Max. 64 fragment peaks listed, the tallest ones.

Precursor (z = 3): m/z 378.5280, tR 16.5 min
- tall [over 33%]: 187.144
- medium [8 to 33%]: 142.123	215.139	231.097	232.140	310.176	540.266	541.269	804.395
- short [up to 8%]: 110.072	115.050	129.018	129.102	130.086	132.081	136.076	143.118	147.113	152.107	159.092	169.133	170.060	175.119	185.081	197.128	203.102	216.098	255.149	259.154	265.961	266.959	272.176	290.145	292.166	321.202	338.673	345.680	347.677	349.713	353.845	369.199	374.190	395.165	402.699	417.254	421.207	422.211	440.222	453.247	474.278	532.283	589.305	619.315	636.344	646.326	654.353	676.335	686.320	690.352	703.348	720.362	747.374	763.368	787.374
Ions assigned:
m/z 175.119: y(1)
m/z 290.145: y(2)
m/z 532.283: y(3)
m/z 619.315: y(4)
m/z 676.335: y(5)
m/z 338.673: y(5)(2+)
m/z 763.368: y(6)
m/z 272.176: a(2)
m/z 159.092: W immonium
Proposed peptide: WIASGSK(gg)DR
How sure: 90%
Other possibilities: none found
Elemental formula: C48H76N16O16
Monoisotopic mass: 1132.5625 Da
Bonds covered: 6 of 8
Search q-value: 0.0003

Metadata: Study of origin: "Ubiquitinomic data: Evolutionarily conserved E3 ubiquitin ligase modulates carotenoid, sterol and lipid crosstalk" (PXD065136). Derived from Phaffia rhodozyma. Conditions of this sample: strain: CBS 6938; material: cells; time: 12 h culture; extract: K-ε-GG ubiquitin remnant peptide enrichment. The digestion used trypsin. Instrument = Q Exactive HF-X; fragmentation = HCD.